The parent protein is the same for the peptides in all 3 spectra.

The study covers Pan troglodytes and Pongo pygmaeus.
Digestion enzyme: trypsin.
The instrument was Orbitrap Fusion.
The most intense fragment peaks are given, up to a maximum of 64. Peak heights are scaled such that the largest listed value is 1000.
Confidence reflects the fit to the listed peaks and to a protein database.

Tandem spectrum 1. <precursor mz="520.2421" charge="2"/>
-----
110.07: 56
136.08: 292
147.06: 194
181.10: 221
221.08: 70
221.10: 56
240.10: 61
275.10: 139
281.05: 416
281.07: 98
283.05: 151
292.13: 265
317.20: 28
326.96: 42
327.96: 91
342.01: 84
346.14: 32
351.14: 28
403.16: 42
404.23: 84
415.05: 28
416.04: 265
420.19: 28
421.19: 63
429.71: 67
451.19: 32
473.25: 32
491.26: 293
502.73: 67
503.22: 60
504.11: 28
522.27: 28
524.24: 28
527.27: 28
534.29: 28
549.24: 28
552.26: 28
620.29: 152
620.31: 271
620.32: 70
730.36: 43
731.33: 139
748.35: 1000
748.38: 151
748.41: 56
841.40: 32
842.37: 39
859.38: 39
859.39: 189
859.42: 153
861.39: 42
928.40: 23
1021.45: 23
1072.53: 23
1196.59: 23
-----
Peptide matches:
1. YQQESSAAR [98%]
Peak assignments:
immonium Y: 136.08
b(2)-NH3: 275.10
b(2): 292.13
b(3)-NH3: 403.16
y(4): 404.23
b(3): 420.19
y(8)-H2O++: 429.71
y(5)-H2O: 473.25
y(5): 491.26
y(6): 620.31
y(7)-H2O: 730.36
y(7)-NH3: 731.33
y(7): 748.35
y(8)-NH3: 859.39

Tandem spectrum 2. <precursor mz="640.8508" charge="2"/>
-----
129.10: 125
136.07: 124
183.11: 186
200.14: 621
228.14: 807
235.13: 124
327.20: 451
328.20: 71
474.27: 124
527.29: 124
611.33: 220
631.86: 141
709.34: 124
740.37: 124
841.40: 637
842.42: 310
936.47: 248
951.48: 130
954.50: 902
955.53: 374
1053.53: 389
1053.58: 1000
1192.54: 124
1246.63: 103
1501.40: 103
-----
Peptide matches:
1. NIVITEHEVAR [99%]
Peak assignments:
b(2): 228.14
b(3): 327.20
y(3)-NH3: 328.20
y(4): 474.27
y(9)++: 527.29
y(5): 611.33
y(6): 740.37
b(8): 936.47
y(8): 954.50
y(9): 1053.58

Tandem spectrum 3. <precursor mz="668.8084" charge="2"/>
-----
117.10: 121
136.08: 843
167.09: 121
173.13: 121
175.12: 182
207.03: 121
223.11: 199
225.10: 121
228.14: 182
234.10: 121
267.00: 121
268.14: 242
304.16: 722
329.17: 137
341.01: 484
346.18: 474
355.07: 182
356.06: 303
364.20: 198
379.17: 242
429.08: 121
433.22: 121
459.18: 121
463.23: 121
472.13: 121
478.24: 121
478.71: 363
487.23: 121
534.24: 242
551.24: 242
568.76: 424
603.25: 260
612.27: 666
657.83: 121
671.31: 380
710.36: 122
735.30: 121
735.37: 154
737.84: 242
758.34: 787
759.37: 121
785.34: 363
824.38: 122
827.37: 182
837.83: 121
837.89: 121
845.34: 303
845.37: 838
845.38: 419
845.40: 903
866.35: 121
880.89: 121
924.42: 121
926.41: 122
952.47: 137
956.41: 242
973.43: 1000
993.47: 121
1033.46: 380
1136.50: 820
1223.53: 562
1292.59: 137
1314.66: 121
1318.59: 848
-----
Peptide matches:
1. ISYQSSHTEER [99%]
Peak assignments:
immonium Y: 136.08
a(2): 173.13
y(1): 175.12
y(2): 304.16
b(3)-H2O: 346.18
y(8)-NH3++: 478.71
y(4): 534.24
y(9)++: 568.76
y(10)-H2O++: 603.25
y(10)++: 612.27
y(5): 671.31
y(6): 758.34
b(7)-H2O: 785.34
y(7)-H2O: 827.37
y(7): 845.37
y(8)-NH3: 956.41
y(8): 973.43
b(9): 1033.46
y(9): 1136.50
y(10): 1223.53

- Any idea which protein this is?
  Semenogelin-2 (SEMG2, P0C7A5, Pongo pygmaeus).

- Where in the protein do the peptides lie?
  ISYQSSHTEER (285-295), YQQESSAAR (545-553), NIVITEHEVAR (554-564).

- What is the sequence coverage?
  31/581 residues (5%).